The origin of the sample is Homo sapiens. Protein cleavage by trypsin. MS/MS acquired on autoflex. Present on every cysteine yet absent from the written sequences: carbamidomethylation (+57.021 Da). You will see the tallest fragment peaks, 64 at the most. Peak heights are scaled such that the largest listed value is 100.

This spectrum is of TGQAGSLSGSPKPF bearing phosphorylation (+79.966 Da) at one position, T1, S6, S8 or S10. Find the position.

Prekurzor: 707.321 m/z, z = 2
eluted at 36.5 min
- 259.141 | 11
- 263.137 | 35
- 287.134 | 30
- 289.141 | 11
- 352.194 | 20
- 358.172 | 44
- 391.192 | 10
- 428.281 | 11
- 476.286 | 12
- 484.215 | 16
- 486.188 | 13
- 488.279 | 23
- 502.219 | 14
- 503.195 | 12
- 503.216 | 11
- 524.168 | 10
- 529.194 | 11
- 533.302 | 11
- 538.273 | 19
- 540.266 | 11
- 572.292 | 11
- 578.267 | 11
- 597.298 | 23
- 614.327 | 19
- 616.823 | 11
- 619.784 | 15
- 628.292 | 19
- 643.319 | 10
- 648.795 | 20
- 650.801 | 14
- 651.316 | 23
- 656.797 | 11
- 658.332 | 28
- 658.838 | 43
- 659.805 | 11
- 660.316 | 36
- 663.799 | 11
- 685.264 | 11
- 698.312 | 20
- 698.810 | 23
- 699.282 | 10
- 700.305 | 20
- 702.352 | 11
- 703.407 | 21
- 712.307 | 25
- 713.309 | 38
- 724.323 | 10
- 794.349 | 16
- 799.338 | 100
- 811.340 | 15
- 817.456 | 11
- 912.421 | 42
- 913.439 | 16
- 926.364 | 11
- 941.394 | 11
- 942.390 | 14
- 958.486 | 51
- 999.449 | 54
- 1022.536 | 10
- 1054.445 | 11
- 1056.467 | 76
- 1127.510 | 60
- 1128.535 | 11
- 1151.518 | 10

The modification lies on S10, hence TGQAGSLSGS[+79.9663]PKPF. Placement on S10 fits b8 at 702.352 and y6 at 712.307; placement on S8 does not. y6 at 712.307, y7 at 799.338 and y8 at 912.421: consistent with S10, not with S6. The fragment evidence, y7 at 799.338, y10 at 1056.467 and y11 at 1127.510, agrees with S10 but not with T1.

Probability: 0.99
Explained peaks:
ion	m/z
y7	799.34
y10	1056.47
y11	1127.51
y9	999.45
y10-H3PO4	958.49
b4	358.17
precursor-H3PO4^2+ iso1	658.84
y8	912.42
y2	263.14
b3	287.13
precursor-H3PO4^2+	658.33
y6	712.31
b7-H2O	597.30
y4	488.28
precursor-NH3^2+	698.81
precursor-H2O^2+	698.31
y12^2+	628.29
y6-H3PO4	614.33
b6-H2O	484.22
y12-NH3^2+	619.78
b6	502.22
b8	702.35
y13^2+	656.80
b10	926.36
a3	259.14
b12	1151.52